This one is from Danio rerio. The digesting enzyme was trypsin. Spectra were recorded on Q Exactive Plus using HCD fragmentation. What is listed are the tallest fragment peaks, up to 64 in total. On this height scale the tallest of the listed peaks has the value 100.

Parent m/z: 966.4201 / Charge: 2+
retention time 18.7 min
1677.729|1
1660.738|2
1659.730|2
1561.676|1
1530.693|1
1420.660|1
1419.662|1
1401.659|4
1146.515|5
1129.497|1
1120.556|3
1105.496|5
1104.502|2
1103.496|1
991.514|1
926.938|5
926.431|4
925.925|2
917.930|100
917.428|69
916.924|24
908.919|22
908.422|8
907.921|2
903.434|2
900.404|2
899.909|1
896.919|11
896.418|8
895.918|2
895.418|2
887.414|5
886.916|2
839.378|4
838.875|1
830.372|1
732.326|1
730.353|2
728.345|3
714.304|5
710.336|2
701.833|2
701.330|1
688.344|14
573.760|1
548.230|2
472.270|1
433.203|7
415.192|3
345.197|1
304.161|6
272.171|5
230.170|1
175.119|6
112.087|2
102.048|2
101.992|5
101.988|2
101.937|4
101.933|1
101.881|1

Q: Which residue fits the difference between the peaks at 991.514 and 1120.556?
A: The interval measures 129.042 and matches glutamate (E), residue mass 129.043.

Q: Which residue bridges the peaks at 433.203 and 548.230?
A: The distance between the peaks is 115.027, which fits the residue mass of aspartate (D), 115.027.

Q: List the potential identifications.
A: [TMT6plex]-GGQTDFREPS[Phospho]DEER
ID confidence: firm

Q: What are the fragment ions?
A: 112.087 (immonium R-NH3), 175.119 (y1), 230.170 (whole tag), 304.161 (y2), 415.192 (y3-H2O), 433.203 (y3), 472.270 (b3), 548.230 (y4), 573.760 (y9-H3PO4 2+), 688.344 (b5), 701.330 (b11-H3PO4 2+), 701.833 (b11-H3PO4 2+ 13C), 714.304 (y6-H3PO4), 830.372 (b13-H3PO4 2+), 917.428 (p-H3PO4 2+), 917.930 (p-H3PO4 2+ 13C), 991.514 (b7), 1120.556 (b8), 1146.515 (y9-H3PO4), 1401.659 (b11-H3PO4), 1530.693 (b12-H3PO4), 1659.730 (b13-H3PO4), 1660.738 (b13-H3PO4 13C)

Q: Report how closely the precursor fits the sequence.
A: Calculated m/z 966.4203 implies an error of -0.2 ppm.

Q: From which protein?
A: Eukaryotic translation initiation factor 4H (eif4h, A0A0R4IG09), residues 212 to 225.